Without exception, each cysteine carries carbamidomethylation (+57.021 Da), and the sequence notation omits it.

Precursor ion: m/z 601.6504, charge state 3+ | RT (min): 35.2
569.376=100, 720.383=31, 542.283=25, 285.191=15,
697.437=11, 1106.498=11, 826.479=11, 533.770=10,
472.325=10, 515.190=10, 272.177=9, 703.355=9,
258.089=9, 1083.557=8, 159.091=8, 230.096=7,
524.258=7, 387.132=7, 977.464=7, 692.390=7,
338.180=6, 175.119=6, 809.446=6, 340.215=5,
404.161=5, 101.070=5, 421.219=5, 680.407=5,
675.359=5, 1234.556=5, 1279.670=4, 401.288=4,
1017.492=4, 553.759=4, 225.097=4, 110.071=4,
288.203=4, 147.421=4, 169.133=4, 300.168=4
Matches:
#1 WLSHPVPCEQPALLR [99%]
Formula: C82H127N23O21S
Share of listed intensity explained: 91%
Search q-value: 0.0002
Precursor neutral mass: 1801.929 Da
Order taken from the database: W1-L2, S3-H4, P5-V6, P7-C8
What each peak is:
569.376 y5
720.383 b6
542.283 y9 2+
285.191 y5 2+
697.437 y6
1106.498 b9
826.479 y7
533.770 y9-NH3 2+
472.325 y4
515.190 int PCEQ
272.177 a2
258.089 int PC
1083.557 y9
159.091 imm(W)
230.096 int PC-CO
524.258 b4
387.132 int PCE
977.464 b8
692.390 a6
338.180 int LSH
175.119 y1
809.446 y7-NH3
101.070 imm(Q)
421.219 int SHPV
680.407 y6-NH3
1234.556 b10
1279.670 y11
401.288 y3
553.759 b9 2+
225.097 int SH
110.071 imm(H)
288.203 y2
300.168 b2

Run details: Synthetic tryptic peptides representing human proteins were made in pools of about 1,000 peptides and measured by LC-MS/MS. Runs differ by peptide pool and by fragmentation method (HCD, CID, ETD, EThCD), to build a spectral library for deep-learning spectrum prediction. Sample details: run type: standard; material: synthetic tryptic peptide pool. Precursors were fragmented using HCD; instrument: Orbitrap Fusion ETD. The sample consists of synthetic peptides.